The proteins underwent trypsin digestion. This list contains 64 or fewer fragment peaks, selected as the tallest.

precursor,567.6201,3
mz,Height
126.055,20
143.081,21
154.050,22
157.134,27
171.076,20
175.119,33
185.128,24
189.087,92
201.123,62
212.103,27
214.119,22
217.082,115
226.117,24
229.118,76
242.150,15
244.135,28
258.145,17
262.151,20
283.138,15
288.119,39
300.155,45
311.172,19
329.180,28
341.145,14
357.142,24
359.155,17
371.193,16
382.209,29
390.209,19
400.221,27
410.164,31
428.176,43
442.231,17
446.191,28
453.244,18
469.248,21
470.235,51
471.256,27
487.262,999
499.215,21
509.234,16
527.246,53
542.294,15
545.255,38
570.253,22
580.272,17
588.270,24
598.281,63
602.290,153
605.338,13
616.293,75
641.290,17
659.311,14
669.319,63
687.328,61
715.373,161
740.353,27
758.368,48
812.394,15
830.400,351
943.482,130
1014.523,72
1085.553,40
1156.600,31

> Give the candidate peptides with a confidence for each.
SEASAVAAALDLDPQSR [99%]

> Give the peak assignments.
487.262 -> y4; 830.400 -> y7; 715.373 -> y6; 602.290 -> y5; 943.482 -> y8; 217.082 -> b2; 189.087 -> a2; 229.118 -> LD internal; 616.293 -> b7; 1014.523 -> y9; 669.319 -> b8-H2O; 598.281 -> b7-H2O; 201.123 -> LD-CO internal; 687.328 -> b8; 527.246 -> b6-H2O; 470.235 -> y4-NH3; 758.368 -> b9; 300.155 -> ALD internal; 428.176 -> b5-H2O; 1085.553 -> y10; 288.119 -> b3; 545.255 -> b6; 175.119 -> y1; 1156.600 -> y11; 446.191 -> b5; 329.180 -> ASAV internal; 244.135 -> y4 2+; 157.134 -> AL-CO internal; 740.353 -> b9-H2O; 185.128 -> AL internal; 357.142 -> b4-H2O; 226.117 -> PQ internal; 214.119 -> AAA internal; 143.081 -> AA internal; 469.248 -> y4-H2O; 262.151 -> y2; 390.209 -> y3; 359.155 -> EASA internal; 258.145 -> SAV internal; 371.193 -> AALD internal; 812.394 -> y7-H2O; 242.150 -> AVA internal; 341.145 -> DPQ internal

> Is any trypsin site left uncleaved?
Count: 0.

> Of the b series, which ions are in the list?
b2, b3, b5, b6, b7, b8 and b9.

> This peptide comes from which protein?
Polyketide synthase protein (SMACR_07685, A0A8S8ZY07), residues 1555 to 1571.

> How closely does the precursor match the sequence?
By calculation the m/z is 567.6198, which means an error of +0.5 ppm.